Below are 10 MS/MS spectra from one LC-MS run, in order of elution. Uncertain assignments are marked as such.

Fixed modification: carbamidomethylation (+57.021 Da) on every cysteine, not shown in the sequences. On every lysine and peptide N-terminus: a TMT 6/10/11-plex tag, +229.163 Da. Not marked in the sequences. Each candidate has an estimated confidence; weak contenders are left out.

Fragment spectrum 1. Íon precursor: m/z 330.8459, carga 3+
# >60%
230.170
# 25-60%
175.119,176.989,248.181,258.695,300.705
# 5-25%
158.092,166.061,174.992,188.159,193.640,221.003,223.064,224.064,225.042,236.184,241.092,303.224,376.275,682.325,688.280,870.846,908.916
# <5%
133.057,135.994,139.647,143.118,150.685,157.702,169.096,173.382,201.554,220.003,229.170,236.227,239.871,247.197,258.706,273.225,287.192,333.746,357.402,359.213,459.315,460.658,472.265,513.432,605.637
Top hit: unidentified

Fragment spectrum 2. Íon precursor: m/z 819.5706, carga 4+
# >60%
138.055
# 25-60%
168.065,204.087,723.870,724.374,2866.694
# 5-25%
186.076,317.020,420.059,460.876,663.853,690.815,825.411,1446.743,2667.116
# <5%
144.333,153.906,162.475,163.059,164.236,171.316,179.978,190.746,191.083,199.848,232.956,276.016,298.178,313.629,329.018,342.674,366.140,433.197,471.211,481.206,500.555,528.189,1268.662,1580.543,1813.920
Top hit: not identified

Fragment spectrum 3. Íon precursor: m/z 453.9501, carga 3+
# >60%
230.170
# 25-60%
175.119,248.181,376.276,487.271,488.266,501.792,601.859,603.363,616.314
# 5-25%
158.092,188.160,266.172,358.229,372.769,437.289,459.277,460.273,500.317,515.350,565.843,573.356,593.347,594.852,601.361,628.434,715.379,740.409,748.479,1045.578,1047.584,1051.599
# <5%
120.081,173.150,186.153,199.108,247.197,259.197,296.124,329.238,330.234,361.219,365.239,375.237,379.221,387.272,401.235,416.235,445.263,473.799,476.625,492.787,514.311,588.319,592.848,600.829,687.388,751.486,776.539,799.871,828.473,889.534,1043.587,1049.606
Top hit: QEEVLRK - fairly confident
Calculated monoisotopic mass: 1358.8287 Da
Ions assigned:
tag ion 230.17
a1 330.23
b1 358.23
y4 2+ 372.77
y1 376.28
y5 2+ 437.29
a2 459.28
b2 487.27
b6 2+ 492.79
y2-NH3 515.35
a3 588.32
b3 616.31
y3-NH3 628.43
a4 687.39
b4 715.38
b5 828.47

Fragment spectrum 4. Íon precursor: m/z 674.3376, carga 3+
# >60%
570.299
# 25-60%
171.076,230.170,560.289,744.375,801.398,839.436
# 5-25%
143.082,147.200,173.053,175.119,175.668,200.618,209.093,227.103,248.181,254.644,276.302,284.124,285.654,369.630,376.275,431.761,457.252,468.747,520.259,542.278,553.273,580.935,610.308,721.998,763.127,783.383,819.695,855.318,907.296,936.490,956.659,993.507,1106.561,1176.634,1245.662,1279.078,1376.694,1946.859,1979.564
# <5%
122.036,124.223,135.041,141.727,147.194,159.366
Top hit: not identified

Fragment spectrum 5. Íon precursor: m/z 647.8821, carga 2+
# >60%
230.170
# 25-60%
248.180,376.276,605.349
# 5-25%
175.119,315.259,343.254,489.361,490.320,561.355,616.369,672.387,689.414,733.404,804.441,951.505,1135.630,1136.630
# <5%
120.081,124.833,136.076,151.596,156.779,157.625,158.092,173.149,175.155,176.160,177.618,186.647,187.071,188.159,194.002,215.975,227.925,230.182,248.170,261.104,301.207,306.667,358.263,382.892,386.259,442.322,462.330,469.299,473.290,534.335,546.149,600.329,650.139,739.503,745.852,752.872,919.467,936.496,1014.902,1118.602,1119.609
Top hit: no reliable match

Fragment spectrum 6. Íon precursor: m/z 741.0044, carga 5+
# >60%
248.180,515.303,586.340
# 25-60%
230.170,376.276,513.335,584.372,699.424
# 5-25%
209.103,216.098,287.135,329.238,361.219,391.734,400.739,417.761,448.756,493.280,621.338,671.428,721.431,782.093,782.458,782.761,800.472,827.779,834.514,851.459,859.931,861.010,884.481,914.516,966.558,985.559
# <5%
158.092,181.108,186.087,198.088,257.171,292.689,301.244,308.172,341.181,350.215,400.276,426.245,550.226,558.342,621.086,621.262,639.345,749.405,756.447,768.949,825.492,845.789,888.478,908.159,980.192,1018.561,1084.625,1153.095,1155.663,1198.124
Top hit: unidentified

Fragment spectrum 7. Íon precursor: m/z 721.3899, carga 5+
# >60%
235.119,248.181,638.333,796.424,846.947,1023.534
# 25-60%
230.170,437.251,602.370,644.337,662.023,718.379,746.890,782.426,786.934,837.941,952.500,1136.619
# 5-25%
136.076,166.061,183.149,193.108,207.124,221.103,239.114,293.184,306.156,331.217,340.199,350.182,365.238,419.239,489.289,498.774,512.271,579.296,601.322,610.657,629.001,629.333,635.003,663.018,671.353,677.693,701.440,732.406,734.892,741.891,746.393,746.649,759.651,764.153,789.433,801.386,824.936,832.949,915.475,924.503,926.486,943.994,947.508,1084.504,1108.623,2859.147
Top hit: unidentified

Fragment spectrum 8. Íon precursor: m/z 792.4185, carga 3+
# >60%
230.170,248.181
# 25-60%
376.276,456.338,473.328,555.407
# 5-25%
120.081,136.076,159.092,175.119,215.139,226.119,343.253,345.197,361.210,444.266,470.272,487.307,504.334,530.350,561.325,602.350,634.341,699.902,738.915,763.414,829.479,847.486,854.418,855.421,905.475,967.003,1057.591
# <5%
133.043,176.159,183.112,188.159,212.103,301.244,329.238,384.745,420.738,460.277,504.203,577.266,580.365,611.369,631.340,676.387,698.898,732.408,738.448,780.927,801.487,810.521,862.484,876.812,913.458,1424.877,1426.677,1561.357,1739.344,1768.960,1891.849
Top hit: unidentified

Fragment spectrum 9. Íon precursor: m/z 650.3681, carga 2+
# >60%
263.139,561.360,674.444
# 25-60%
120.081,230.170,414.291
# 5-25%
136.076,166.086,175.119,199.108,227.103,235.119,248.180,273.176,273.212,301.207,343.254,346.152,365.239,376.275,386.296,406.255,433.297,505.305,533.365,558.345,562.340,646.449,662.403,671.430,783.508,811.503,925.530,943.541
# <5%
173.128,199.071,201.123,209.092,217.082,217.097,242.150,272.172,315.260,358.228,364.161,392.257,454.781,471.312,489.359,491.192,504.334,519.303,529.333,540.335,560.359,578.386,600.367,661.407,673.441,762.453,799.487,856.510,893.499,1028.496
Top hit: no peptide assigned

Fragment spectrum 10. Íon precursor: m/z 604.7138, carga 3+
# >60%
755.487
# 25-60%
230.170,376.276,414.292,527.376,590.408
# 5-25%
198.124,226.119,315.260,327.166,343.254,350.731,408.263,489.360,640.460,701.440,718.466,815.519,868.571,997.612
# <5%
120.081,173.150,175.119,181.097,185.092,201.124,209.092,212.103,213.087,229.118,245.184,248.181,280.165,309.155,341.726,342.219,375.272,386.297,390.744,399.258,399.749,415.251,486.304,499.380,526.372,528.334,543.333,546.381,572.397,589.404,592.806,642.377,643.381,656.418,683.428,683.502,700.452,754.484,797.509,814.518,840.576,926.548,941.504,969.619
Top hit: IAILDIEPQTLK - confident
Calculated monoisotopic mass: 1811.1174 Da
Ions assigned:
int PQ-CO 198.12
int LD-CO 201.12
int PQ 226.12
int LD 229.12
tag ion 230.17
y2 2+ 245.18
int PQT-H2O 309.16
a1 315.26
int PQT 327.17
b1 343.25
y4-H2O 2+ 350.73
y1 376.28
a2 386.30
y5-H2O 2+ 399.26
y5-NH3 2+ 399.75
y5 2+ 408.26
b2 414.29
y2 489.36
a3 499.38
b3 527.38
y3-H2O 572.40
y3 590.41
b4 640.46
y9 2+ 643.38
y4-H2O 700.45
y4-NH3 701.44
y4 718.47
b5 755.49
y5-H2O 797.51
y5 815.52
a6 840.58
b6 868.57
y6-H2O 926.55
a7 969.62
b7 997.61

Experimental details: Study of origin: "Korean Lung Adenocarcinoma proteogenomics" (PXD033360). The sample originates from Homo sapiens. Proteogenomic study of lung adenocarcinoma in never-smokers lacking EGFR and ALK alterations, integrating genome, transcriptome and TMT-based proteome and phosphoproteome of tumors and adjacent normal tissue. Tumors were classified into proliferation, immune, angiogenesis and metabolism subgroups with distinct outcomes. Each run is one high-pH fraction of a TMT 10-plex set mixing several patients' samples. Cryo-pulverized tissue lysed in 8 M urea, reduced, alkylated, LysC/trypsin digested, TMT 10-plex labelled, high-pH reversed-phase fractionated (24 fractions), nanoLC C18 50 cm, 180 min gradient, Q Exactive DDA HCD. Sample details: material: lung tissue; clinical group: never-smoker lung adenocarcinoma without EGFR or ALK alteration; extract: tryptic peptides, high-pH reversed-phase fraction, global proteome; fraction: 14. Protease: trypsin. The spectra come from Q Exactive, and fragmentation was by HCD.